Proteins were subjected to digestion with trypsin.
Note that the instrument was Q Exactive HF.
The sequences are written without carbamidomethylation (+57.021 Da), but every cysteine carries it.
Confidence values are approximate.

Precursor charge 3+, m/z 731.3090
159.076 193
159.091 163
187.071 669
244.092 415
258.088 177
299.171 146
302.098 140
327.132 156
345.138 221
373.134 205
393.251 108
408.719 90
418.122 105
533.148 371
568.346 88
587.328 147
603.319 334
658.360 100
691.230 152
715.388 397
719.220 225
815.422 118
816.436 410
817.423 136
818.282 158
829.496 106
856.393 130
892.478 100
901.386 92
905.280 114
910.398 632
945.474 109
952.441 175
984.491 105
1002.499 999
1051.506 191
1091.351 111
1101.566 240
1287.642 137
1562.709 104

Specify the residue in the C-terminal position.
Lysine (K)

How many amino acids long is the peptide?
Number of residues: 20.

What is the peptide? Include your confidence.
  ADGEPCCDWVGETGAGHFVK [99%]

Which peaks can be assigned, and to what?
[(1002.499, "y10"), (187.071, "b2"), (910.398, "y16(2+)"), (244.092, "b3"), (816.436, "y8"), (715.388, "y7"), (533.148, "internal PCCD"), (1101.566, "y11"), (345.138, "a4"), (373.134, "b4"), (159.076, "a2"), (258.088, "internal PC"), (159.091, "imm. W"), (587.328, "y5"), (302.098, "internal DGE"), (1287.642, "y12"), (905.280, "b8"), (1091.351, "b9"), (945.474, "y9"), (393.251, "y3"), (984.491, "y10-H2O"), (418.122, "internal PCC"), (1562.709, "y14"), (658.360, "y6"), (901.386, "y16-H2O(2+)"), (408.719, "y8(2+)")]

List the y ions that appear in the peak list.
y3, y5, y6, y7, y8, y9, y10, y11, y12, y14 and y16.

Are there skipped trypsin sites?
No site was missed.

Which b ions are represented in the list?
b2, b3, b4, b8 and b9.

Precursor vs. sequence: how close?
With a calculated m/z of 731.3106, the error comes to -2.2 ppm.